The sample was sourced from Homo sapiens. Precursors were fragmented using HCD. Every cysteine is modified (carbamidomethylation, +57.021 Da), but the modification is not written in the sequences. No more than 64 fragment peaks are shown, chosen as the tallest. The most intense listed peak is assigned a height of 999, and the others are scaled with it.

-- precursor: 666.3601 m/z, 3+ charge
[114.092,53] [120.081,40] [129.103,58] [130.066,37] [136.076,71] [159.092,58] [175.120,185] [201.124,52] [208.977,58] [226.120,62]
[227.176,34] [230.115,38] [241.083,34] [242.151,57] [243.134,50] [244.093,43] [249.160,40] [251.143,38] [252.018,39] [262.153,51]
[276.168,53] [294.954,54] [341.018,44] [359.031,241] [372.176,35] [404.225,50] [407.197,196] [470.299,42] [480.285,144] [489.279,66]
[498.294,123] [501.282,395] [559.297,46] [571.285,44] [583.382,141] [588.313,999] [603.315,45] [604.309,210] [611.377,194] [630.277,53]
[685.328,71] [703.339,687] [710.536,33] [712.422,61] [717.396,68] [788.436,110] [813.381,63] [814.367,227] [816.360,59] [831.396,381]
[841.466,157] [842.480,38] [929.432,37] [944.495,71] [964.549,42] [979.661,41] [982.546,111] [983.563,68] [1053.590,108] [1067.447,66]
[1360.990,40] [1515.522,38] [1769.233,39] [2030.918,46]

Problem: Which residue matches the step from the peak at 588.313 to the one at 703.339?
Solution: The gap amounts to 115.026; the matching residue is aspartate (D) at residue mass 115.027.

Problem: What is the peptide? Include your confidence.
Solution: (ac)-VDKLLLEEALQDSPQTR (0.99)

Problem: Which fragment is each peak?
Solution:
| m/z | ion |
|---|---|
| 175.12 | y1 |
| 276.17 | y2 |
| 404.23 | y3 |
| 501.28 | y4 |
| 251.14 | y4^2 |
| 588.31 | y5 |
| 703.34 | y6 |
| 831.40 | y7 |
| 944.50 | y8 |
| 498.29 | b4 |
| 611.38 | b5 |
| 982.55 | b8 |
| 1053.59 | b9 |
| 571.29 | y5-NH3 |
| 685.33 | y6-H2O |
| 813.38 | y7-H2O |
| 814.37 | y7-NH3 |
| 407.20 | y7-H2O^2 |
| 480.29 | b4-H2O |
| 964.55 | b8-H2O |
| 114.09 | a1 |
| 470.30 | a4 |
| 583.38 | a5 |
| 226.12 | internal PQ |
| 227.18 | internal LL |
| 230.12 | internal QT |
| 242.15 | internal LQ |
| 243.13 | internal LE |
| 244.09 | internal QD |
| 372.18 | internal LEE |

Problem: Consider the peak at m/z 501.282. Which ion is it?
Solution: Peak m/z 501.282 -> y4: the last 4 residues (PQTR), charge 1+.

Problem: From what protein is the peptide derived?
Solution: DCC-interacting protein 13-beta (APPL2, Q8NEU8), residues 4 to 20.

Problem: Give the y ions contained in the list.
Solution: y1, y2, y3, y4, y5, y6, y7 and y8.